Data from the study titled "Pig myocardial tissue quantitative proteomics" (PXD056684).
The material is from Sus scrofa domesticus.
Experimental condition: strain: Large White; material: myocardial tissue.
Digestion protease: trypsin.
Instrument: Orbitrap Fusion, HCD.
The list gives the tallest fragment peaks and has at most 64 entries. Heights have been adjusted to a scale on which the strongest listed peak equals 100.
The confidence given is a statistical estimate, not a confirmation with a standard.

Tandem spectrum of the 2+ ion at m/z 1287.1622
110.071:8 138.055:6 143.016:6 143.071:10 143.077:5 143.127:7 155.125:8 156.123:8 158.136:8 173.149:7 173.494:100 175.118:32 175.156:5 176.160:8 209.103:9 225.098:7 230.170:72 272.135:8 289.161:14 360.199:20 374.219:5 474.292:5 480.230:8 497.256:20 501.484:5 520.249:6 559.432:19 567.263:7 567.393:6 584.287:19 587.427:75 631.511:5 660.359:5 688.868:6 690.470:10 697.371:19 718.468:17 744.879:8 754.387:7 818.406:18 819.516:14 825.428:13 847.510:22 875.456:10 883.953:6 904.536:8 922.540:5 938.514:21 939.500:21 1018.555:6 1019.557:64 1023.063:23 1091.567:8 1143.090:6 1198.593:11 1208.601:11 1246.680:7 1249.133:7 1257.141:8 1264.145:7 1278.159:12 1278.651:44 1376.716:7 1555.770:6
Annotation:
175.118 → y(1)
289.161 → y(2)
360.199 → y(3)
497.256 → y(4)
584.287 → y(5)
697.371 → y(6)
825.428 → y(7)
938.514 → y(8)
1198.593 → y(10)
587.427 → b(1)
718.468 → b(2)
847.510 → b(3)
904.536 → b(4)
1019.557 → b(5)
1246.680 → b(7)
818.406 → b(10)^2+
1143.090 → b(16)^2+
272.135 → y(2)-NH3
480.230 → y(4)-NH3
567.263 → y(5)-NH3
744.879 → b(9)-H2O^2+
559.432 → a(1)
690.470 → a(2)
819.516 → a(3)
1278.159 → p-H2O^2+
1278.651 → p-NH3^2+
209.103 → HA internal
225.098 → SH internal
110.071 → H immonium
230.170 → cleaved tag
Best candidate: (+229.16)-K(+229.16)MEGDLNEMEIQLSHANR - 0.99
Modified residues: a TMT 6/10/11-plex tag on the N-terminus and a TMT 6/10/11-plex tag on K1
Calculated monoisotopic mass: 2572.3143 Da
Mass error: -1.7 ppm
Explained intensity: 63%
Bonds covered: 15 of 17
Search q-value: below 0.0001
Measured neutral mass: 2572.310 Da